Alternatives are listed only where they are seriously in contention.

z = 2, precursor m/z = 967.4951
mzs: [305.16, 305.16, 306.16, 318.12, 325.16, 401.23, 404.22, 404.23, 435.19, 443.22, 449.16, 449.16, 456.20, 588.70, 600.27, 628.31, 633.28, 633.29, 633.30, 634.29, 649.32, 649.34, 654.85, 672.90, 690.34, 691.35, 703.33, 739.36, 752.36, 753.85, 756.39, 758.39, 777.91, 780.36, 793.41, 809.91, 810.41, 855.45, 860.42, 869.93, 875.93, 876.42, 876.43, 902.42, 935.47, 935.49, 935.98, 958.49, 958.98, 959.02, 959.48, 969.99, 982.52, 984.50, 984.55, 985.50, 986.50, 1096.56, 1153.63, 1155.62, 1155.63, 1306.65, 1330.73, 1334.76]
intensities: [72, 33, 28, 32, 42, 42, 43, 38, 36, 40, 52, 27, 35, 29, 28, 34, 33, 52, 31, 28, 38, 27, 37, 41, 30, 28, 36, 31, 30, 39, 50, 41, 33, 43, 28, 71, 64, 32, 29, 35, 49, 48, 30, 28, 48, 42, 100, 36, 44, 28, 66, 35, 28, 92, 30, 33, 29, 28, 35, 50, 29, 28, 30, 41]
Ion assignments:
305.16  y3
404.22  y4
628.31  y6
756.39  y7
855.45  y8
984.50  y9
809.91  y15^2+
633.29  b6
780.36  b7
1306.65  b12
958.49  precursor-H2O^2+
Match: LAMIGM(ox)FGLEVQSHVTGK
Certainty: firm
PTMs: oxidation on M6
Chemical formula: C85H140N22O25S2
Matched intensity: 22%
Residues the ladder does not order: L1-M3, I4-M6, G8-L9, S13-H14, T16-K18

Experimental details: The sample under study is from Euglena gracilis. The sample: strain: NIES-48; material: cells; treatment: aerobic; medium: nitrogen-free modified Cramer-Myers medium pH 3.5; extract: K-epsilon-GG ubiquitin remnant peptide enrichment; method: timsTOF HT, 60 min gradient, DDA. Proteolysis: trypsin. MS2 resolution: low (0.5 m/z tolerance).